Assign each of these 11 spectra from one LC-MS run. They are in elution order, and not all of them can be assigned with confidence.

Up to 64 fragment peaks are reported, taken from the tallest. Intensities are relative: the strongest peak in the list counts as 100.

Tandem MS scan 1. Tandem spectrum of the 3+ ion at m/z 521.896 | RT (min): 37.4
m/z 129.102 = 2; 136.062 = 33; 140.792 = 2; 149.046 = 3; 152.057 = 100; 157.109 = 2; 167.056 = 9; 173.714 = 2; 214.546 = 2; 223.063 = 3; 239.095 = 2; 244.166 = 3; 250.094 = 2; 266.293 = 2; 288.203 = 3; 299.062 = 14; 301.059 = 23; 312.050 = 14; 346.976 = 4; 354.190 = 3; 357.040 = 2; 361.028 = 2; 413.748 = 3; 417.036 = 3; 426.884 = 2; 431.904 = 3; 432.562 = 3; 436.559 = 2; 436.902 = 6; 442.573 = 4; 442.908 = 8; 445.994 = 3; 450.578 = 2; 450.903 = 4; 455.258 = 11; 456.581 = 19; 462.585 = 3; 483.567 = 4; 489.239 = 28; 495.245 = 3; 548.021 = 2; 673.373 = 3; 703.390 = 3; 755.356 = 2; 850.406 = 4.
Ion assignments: -
Assignment: no confident match

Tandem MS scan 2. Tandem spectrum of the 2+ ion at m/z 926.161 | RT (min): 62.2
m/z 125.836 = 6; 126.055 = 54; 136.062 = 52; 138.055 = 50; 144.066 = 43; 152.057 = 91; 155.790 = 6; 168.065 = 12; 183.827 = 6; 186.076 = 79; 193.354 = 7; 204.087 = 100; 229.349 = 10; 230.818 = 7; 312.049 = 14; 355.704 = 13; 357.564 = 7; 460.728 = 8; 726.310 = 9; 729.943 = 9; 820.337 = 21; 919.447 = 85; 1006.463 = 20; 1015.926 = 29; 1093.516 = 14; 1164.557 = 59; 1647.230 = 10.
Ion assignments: -
Assignment: none found

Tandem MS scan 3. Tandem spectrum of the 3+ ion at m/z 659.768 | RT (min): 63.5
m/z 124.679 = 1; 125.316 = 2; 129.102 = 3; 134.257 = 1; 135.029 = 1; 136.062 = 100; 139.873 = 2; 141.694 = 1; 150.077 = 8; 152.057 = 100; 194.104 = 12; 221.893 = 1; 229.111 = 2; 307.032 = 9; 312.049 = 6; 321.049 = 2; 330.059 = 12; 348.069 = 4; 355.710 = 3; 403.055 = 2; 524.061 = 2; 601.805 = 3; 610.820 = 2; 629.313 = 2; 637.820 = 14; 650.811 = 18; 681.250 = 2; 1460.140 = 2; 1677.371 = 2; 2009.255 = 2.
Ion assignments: -
Assignment: no confident match

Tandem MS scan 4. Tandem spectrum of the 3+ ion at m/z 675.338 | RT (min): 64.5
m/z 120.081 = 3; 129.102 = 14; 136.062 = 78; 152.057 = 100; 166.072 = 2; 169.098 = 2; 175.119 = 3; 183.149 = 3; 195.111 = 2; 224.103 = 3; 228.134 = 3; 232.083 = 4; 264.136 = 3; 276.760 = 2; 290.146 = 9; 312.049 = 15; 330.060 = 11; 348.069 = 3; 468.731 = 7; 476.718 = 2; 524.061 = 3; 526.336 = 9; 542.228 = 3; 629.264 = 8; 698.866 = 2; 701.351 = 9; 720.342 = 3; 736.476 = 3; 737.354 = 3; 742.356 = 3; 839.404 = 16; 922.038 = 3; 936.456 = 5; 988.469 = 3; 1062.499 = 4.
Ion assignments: -
Assignment: unassigned

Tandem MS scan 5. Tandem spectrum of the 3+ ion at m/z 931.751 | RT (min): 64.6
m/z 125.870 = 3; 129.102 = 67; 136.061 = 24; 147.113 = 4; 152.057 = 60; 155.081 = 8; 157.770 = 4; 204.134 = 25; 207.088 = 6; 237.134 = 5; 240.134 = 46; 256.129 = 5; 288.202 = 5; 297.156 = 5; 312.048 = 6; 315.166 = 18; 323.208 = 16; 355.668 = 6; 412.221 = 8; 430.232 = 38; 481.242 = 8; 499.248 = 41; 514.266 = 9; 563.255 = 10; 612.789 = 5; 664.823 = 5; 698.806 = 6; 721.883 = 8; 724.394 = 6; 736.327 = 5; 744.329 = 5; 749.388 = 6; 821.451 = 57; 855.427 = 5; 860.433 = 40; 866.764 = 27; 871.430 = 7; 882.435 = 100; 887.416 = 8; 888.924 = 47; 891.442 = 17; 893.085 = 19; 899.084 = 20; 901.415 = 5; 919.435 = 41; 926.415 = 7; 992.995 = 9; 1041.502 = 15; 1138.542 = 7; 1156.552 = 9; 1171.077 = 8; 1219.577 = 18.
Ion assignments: 147.11 y1 | 204.13 y2 | 430.23 y4 | 919.44 y8 | 315.17 b3 | 412.22 b4 | 1156.55 b12 | 129.10 y1-H2O | 499.25 y5-H3PO4 | 724.39 y7-H3PO4 | 821.45 y8-H3PO4 | 901.42 y8-H2O | 563.26 y10-H3PO4(2+) | 612.79 y11-H3PO4(2+) | 1219.58 y24-H3PO4(2+) | 240.13 b2-H2O | 297.16 b3-H2O | 1138.54 b12-H2O | 888.92 b18-H3PO4(2+) | 899.08 prec-H3PO4(3+) | 155.08 GP internal | 237.13 VH internal | 256.13 GPT internal | 323.21 PPK internal
Assignment: EKGPTTGEGALDLSDVHS[Phospho]PPKS[Phospho]PEGK [95%]
Modified residues: phosphorylation on S18 and phosphorylation on S22
Intensity explained: 54%
Organism: Homo sapiens

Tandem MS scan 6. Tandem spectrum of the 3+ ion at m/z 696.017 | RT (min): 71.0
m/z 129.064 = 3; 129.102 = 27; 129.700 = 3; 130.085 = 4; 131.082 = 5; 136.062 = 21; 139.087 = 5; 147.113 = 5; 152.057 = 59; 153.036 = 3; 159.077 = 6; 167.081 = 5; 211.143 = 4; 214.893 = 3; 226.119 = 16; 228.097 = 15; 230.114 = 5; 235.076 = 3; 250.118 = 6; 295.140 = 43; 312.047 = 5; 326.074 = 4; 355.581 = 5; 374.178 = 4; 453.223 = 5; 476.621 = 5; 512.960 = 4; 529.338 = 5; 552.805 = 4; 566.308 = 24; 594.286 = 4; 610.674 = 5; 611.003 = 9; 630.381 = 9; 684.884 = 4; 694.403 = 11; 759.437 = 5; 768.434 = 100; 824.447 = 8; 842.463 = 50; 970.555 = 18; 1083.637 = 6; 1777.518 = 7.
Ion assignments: 147.11 y1 | 529.34 y5 | 630.38 y6 | 842.46 y8 | 970.56 y9 | 1083.64 y10 | 768.43 y14(2+) | 159.08 b2 | 326.07 b3 | 129.10 y1-H2O | 130.09 y1-NH3 | 824.45 y8-H2O | 228.10 b3-H3PO4 | 453.22 b9-H3PO4(2+) | 131.08 a2 | 226.12 PQ internal | 566.31 PAFHL internal | 694.40 PAFHLK internal
Assignment: SAS[Phospho]PQPAFHLKPDTPVSVK [95%]
Modified residues: phosphorylation on S3
Intensity explained: 59%
Organism: Homo sapiens

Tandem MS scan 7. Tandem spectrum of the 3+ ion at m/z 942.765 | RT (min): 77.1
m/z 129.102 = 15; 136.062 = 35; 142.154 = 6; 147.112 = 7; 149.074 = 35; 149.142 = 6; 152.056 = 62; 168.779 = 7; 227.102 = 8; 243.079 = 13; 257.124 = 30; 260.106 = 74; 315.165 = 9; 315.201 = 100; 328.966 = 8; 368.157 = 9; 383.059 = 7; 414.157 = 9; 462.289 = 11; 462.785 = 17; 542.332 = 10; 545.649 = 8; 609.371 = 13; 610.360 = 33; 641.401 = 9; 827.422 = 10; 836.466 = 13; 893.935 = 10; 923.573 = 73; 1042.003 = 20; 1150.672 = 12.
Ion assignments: 147.11 y1 | 315.20 y3 | 542.33 y5 | 641.40 y6 | 923.57 y9 | 462.29 y9(2+) | 260.11 b2 | 129.10 y1-H2O | 243.08 b2-NH3 | 227.10 EP internal | 257.12 QAG internal | 315.17 SVQ internal | 609.37 PGKVNI internal
Assignment: MQAGQISVQSSEPS[Phospho]S[Phospho]PEPGKVNIPAK [15%]; or MQAGQISVQSS[Phospho]EPSS[Phospho]PEPGKVNIPAK [15%]; or MQAGQIS[Phospho]VQSSEPSS[Phospho]PEPGKVNIPAK [5%]; or MQAGQISVQS[Phospho]SEPSS[Phospho]PEPGKVNIPAK [5%]

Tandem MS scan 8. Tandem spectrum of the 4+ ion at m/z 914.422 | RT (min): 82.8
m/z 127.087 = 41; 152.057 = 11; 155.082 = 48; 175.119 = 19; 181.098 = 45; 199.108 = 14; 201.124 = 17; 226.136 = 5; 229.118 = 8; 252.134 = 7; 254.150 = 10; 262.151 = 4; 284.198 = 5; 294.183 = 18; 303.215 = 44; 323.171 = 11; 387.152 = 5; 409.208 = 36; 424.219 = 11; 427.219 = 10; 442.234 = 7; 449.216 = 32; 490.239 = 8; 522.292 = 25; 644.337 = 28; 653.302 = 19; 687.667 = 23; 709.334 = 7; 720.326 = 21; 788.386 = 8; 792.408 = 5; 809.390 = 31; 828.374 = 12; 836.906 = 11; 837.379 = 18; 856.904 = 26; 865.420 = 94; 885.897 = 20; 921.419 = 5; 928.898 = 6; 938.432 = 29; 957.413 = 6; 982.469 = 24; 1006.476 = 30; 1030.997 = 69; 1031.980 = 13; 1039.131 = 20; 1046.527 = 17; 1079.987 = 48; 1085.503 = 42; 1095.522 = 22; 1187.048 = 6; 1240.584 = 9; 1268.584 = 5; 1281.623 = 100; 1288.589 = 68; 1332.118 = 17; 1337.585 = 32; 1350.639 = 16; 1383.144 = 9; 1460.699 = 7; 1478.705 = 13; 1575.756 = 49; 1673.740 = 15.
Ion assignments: 175.12 y1 | 303.22 y2 | 644.34 y5 | 1079.99 y18(2+) | 720.33 y18(3+) | 1337.59 y23(2+) | 1039.13 y28(3+) | 229.12 b2 | 427.22 b4 | 982.47 y17-H3PO4(2+) | 1031.00 y18-H3PO4(2+) | 1095.52 y19-H3PO4(2+) | 1288.59 y23-H3PO4(2+) | 1332.12 y24-H3PO4(2+) | 409.21 b4-H2O | 522.29 b5-H2O | 1478.71 b15-H2O | 1575.76 b16-H2O | 201.12 a2 | 127.09 PG-CO internal | 155.08 PG internal | 181.10 PT-H2O internal | 199.11 PT internal | 254.15 PGV internal | 387.15 PSSD internal
Assignment: DLPTIPGVTSPSSDEPPMEASQSHLRNS[Phospho]PEDKR [50%]; or DLPTIPGVTSPSSDEPPMEAS[Phospho]QSHLRNSPEDKR [20%]; or DLPTIPGVTSPSSDEPPMEASQS[Phospho]HLRNSPEDKR [20%]
Organism: Homo sapiens

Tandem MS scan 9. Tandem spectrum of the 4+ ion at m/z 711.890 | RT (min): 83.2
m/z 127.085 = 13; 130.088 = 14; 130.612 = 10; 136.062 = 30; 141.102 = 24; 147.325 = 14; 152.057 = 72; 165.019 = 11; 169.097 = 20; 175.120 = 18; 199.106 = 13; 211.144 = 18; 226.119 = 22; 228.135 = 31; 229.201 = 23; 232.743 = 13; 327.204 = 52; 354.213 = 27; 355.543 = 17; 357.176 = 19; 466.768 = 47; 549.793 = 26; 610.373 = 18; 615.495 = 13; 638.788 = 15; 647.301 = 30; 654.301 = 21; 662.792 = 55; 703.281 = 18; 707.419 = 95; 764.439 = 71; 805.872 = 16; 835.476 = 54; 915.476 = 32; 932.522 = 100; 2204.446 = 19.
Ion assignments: -
Assignment: no reliable match

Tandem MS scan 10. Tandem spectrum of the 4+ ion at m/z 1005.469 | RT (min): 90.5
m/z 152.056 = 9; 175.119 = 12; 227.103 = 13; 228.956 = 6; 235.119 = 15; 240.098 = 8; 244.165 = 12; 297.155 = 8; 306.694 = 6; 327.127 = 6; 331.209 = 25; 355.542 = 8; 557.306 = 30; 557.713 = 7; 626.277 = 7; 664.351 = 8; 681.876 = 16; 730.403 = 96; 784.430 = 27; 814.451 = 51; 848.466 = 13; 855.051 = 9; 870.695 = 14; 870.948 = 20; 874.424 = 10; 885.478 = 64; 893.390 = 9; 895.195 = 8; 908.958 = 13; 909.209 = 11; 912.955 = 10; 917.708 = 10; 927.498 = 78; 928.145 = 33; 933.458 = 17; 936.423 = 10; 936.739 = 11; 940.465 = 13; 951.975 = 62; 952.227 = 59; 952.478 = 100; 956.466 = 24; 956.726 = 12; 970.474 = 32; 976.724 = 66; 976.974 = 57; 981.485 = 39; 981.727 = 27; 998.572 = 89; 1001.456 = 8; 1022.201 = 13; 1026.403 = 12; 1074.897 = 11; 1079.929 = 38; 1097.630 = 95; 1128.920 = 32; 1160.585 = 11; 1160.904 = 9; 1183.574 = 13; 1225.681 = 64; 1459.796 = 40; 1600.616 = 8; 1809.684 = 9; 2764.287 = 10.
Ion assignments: 175.12 y1 | 331.21 y3 | 557.31 y5 | 784.43 y7 | 885.48 y8 | 998.57 y9 | 1097.63 y10 | 1225.68 y11 | 681.88 y12(2+) | 1459.80 y13 | 730.40 y13(2+) | 814.45 y15(2+) | 297.16 QPA internal
Assignment: SSTS[Phospho]PC[Carbamidomethyl]GTSKS[Phospho]PNREWEVLQPAPHQVITNLPEGVR [20%]; or S[Phospho]STS[Phospho]PC[Carbamidomethyl]GTSKSPNREWEVLQPAPHQVITNLPEGVR [15%]; or S[Phospho]STSPC[Carbamidomethyl]GTSKS[Phospho]PNREWEVLQPAPHQVITNLPEGVR [10%]; or SS[Phospho]TS[Phospho]PC[Carbamidomethyl]GTSKSPNREWEVLQPAPHQVITNLPEGVR [5%]

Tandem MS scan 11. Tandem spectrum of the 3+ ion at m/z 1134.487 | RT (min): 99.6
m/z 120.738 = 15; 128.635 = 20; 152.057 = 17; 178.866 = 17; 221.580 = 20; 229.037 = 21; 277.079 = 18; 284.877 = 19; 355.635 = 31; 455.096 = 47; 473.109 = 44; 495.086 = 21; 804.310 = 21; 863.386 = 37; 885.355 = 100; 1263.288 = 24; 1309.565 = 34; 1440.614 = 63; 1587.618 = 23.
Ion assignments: 863.39 y9 | 1309.57 y14 | 1440.61 y15 | 885.36 b7 | 1587.62 b14-NH3
Assignment: RGS[Phospho]DELFSTC[Carbamidomethyl]VTNGPFIMSSNSASAANGNDSK [40%]; or RGSDELFS[Phospho]TC[Carbamidomethyl]VTNGPFIMSSNSASAANGNDSK [10%]; or RGSDELFSTC[Carbamidomethyl]VT[Phospho]NGPFIMSSNSASAANGNDSK [5%]

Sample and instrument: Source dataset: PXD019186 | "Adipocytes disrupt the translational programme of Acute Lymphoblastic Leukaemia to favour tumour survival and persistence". The sample was taken from Homo sapiens. The study asks how bone marrow adipocytes change the signalling of acute lymphoblastic leukaemia cells. Nalm-6 cells were co-cultured with 3T3-L1 adipocytes or pre-adipocytes for 24 or 72 h, then profiled by label-free phosphoproteomics. There were two biological replicates per condition, each injected twice. Digest: trypsin. Analysis was carried out on Q Exactive.